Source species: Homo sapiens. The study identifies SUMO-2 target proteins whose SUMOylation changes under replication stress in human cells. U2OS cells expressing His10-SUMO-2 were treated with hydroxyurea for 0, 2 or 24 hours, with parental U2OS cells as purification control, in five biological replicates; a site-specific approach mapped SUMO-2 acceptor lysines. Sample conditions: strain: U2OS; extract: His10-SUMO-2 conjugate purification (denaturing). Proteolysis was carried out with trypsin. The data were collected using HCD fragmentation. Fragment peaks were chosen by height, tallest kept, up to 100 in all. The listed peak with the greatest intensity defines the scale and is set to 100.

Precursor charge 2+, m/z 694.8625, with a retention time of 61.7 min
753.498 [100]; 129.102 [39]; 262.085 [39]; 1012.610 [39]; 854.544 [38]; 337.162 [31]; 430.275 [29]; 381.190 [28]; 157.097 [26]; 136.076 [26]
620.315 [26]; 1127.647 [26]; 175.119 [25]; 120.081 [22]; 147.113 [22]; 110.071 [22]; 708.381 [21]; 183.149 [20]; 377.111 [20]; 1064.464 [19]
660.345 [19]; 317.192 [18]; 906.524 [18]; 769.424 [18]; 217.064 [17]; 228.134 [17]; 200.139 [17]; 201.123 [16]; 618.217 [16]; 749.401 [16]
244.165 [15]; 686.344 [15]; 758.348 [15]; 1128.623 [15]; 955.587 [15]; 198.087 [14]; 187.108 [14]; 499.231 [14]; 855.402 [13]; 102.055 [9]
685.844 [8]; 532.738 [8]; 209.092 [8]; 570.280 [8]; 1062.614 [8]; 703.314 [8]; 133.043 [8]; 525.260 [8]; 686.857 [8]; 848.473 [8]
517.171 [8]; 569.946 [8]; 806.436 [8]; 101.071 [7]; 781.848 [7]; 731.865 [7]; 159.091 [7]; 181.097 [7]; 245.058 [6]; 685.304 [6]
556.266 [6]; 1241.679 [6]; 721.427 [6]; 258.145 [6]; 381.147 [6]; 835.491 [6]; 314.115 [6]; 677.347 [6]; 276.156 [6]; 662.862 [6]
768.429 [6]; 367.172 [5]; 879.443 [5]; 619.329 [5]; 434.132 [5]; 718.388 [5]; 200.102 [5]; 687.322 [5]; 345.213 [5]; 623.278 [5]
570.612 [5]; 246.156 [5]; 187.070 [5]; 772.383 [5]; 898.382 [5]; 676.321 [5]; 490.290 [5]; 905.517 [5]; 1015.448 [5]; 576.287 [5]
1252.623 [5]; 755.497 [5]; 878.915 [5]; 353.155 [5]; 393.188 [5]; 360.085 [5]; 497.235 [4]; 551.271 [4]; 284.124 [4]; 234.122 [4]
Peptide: M[Oxidation]NDGTTPLILAAR
Probability: 99%
Modified residues: oxidation on M1
Formula: C58H101N17O20S
Monoisotopic mass: 1387.7130 Da
Mass error: -1.8 ppm
Matched intensity: 34%
Protein: Neurogenic locus notch homolog protein 2 (NOTCH2, Q04721)
Protein's organism: Homo sapiens
Observed mass: 1387.710 Da
Order taken from the database: P7-I9
Ion assignments:
mz,ion
753.498,y7
262.085,b2
1012.610,y10
854.544,y8
430.275,y4
1127.647,y11
175.119,y1
377.111,b3
317.192,y3
618.217,b6-H2O
686.344,parent-NH3^2
955.587,y9
198.087,b2-CH4SO
517.171,b5-H2O
245.058,b2-NH3
1241.679,y12
662.862,parent-CH4SO^2
434.132,b4
246.156,y2
360.085,b3-NH3